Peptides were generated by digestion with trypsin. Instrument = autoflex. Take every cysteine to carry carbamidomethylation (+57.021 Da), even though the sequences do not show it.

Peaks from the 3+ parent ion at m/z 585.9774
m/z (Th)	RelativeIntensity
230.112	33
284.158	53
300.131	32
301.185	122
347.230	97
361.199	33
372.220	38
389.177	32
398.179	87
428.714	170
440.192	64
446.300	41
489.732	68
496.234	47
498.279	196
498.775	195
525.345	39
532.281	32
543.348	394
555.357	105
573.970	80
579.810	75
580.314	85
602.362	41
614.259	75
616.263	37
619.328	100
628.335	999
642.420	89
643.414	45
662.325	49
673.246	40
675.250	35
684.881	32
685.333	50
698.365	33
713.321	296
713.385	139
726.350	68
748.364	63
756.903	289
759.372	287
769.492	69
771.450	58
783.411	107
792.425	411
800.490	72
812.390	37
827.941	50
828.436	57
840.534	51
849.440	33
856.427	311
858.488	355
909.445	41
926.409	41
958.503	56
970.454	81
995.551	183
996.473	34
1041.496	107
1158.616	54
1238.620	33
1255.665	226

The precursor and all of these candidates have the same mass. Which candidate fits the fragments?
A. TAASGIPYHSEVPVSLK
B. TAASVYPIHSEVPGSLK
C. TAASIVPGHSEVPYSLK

Choose A, TAASGIPYHSEVPVSLK.

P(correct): 99%
Explained peaks:
y3	347.230
y4	446.300
y5	543.348
y6	642.420
y7	771.450
y8	858.488
y9	995.551
y9++	498.279
y10	1158.616
y10++	579.810
y11	1255.665
y11++	628.335
y12++	684.881
y13++	713.385
y14++	756.903
y15++	792.425
y16++	827.941
y5-H2O	525.345
y11-NH3	1238.620
y11-H2O++	619.328
y15-H2O++	783.411
parent-NH3+++	580.314
internal AAS	230.112
internal PVS	284.158
internal PYH	398.179
internal PYHSE	614.259
internal PYHSEV	713.321
y16++ iso1	828.436